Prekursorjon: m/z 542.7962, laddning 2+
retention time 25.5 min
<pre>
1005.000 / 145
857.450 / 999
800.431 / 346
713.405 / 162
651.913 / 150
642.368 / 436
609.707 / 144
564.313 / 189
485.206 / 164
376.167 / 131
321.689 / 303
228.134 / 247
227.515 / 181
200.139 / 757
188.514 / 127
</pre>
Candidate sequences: {"NIGSAPNAK[Carbamidomethyl]R": "very low, 35%"}
Annotation:
<pre>
1005.000 / 145 (?)
857.450 / 999 (y8)
800.431 / 346 (y7)
713.405 / 162 (y6)
651.913 / 150 (?)
642.368 / 436 (y5)
609.707 / 144 (?)
564.313 / 189 (?)
485.206 / 164 (?)
376.167 / 131 (?)
321.689 / 303 (y5++)
228.134 / 247 (b2)
227.515 / 181 (?)
200.139 / 757 (a2)
188.514 / 127 (?)
</pre>

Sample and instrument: Sample: Saccharomyces cerevisiae. Protein digestion was performed with trypsin. The mass spectrometer was Orbitrap Exploris 480.